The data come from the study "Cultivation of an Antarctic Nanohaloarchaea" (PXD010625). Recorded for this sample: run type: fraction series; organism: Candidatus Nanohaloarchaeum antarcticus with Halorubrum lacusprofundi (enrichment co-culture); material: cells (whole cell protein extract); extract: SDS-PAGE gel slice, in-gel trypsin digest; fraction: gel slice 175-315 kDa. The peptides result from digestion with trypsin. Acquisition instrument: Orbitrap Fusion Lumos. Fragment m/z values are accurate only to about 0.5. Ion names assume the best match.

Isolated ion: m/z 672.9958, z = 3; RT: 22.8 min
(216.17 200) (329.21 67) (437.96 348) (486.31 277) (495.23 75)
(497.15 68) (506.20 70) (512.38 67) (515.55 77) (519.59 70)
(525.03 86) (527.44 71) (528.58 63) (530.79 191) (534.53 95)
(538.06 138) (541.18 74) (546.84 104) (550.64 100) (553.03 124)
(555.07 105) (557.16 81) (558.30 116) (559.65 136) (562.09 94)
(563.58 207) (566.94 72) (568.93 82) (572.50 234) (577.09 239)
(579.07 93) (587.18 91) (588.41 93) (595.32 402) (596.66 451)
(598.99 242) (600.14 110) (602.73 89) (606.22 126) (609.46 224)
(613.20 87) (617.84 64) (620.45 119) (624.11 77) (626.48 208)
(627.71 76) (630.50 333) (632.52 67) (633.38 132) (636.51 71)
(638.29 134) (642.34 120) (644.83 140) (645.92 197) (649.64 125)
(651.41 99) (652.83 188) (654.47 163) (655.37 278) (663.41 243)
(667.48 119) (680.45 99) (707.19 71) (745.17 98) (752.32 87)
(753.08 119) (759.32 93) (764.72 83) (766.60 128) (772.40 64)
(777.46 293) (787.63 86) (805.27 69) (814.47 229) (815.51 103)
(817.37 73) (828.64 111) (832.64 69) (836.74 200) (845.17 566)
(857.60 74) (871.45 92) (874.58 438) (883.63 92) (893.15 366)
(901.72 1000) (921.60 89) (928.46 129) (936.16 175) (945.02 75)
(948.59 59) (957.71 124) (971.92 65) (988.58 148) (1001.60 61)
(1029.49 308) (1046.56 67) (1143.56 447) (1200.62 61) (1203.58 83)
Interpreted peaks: 901.72 is y16++ | 845.17 is y15++ | 1143.56 is b11 | 874.58 is y7 | 437.96 is y7++ | 1029.49 is b10 | 777.46 is y6 | 486.31 is y4 | 663.41 is y5-NH3 | 572.50 is b11++ | 216.17 is b2 | 936.16 is b17++ | 988.58 is y8 | 559.65 is y9++ | 766.60 is b14++ | 680.45 is y5 | 871.45 is b16++ | 515.55 is b10++ | 329.21 is b3 | 772.40 is b7
Hits:
1. SQLGDRDGAENPPH[Carbamidomethyl]PIEK, probability 0.75
Measured neutral mass: 2015.966 Da